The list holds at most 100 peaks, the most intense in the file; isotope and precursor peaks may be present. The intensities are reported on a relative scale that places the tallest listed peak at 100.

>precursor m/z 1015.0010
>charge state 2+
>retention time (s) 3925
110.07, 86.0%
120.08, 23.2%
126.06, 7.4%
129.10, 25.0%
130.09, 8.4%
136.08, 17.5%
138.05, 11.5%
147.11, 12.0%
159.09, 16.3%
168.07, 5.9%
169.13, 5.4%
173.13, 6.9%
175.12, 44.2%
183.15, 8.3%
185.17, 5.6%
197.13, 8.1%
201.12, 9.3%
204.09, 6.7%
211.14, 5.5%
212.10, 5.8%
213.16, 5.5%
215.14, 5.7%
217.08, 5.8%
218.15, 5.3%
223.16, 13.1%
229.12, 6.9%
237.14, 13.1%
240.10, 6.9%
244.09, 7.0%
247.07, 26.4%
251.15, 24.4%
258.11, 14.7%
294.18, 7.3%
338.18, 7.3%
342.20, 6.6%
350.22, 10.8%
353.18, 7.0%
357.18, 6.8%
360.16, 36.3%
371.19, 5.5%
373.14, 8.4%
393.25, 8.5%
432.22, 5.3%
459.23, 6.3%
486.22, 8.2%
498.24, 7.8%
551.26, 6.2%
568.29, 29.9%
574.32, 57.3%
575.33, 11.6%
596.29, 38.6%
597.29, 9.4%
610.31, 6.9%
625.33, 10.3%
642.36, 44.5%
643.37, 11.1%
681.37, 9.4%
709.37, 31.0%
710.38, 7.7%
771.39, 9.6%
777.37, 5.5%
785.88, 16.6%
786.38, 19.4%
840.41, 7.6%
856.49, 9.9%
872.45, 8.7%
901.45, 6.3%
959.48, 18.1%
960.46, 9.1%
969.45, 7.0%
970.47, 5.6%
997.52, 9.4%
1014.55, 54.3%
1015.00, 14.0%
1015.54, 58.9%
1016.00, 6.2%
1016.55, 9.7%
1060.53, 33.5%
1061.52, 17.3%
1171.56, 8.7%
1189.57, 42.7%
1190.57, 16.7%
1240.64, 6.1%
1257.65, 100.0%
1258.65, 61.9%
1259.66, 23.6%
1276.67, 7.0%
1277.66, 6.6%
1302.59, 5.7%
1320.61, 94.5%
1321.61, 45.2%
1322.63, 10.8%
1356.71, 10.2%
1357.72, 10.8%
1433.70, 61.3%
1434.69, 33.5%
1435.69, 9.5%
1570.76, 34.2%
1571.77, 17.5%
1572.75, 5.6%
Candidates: {"MDIVHLMETSTEPLQER": "90%"}
Elemental formula: C85H141N23O30S2 | Intensity explained: 58% | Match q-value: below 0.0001 | Protein: Ankyrin 2 (ANK2, A0A5F9CNS6)
Peak identities: 175.12 -> y1, 432.22 -> y3, 642.36 -> y5, 872.45 -> y7, 959.48 -> y8, 1060.53 -> y9, 1189.57 -> y10, 1320.61 -> y11, 1433.70 -> y12, 1570.76 -> y13, 785.88 -> y13²⁺, 247.07 -> b2, 360.16 -> b3, 459.23 -> b4, 596.29 -> b5, 709.37 -> b6, 840.41 -> b7, 969.45 -> b8, 625.33 -> y5-NH3, 1171.56 -> y10-H2O, 1302.59 -> y11-H2O, 777.37 -> y13-NH3²⁺, 568.29 -> a5, 681.37 -> a6, 183.15 -> int(PL-CO), 185.17 -> int(IV-CO), 201.12 -> int(DI-CO), 211.14 -> int(PL), 213.16 -> int(IV), 223.16 -> int(HL-CO), 229.12 -> int(DI), 237.14 -> int(VH), 240.10 -> int(QE-H2O), 251.15 -> int(HL), 258.11 -> int(QE), 350.22 -> int(IVH), 353.18 -> int(LQE-H2O), 371.19 -> int(LQE), 110.07 -> imm(H), 597.29 -> b5 M+1, 643.37 -> y5 M+1, 710.38 -> b6 M+1, 786.38 -> y13²⁺ M+1, 1061.52 -> y9 M+1, 1190.57 -> y10 M+1, 1321.61 -> y11 M+1, 1434.69 -> y12 M+1, 1435.69 -> y12 M+2, 1571.77 -> y13 M+1

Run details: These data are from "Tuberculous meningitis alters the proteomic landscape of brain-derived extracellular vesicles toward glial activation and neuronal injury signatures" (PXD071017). The sample comes from Oryctolagus cuniculus. Brain-derived extracellular vesicles were isolated from young rabbits with tuberculous meningitis (Mycobacterium tuberculosis infection) and from age-matched uninfected controls. Label-free proteomics compared the EV protein content between infected and uninfected animals, with 5 animals per group. Recorded for this sample: material: brain-derived extracellular vesicles. Enzyme: trypsin. MS/MS acquired on Orbitrap Exploris 240.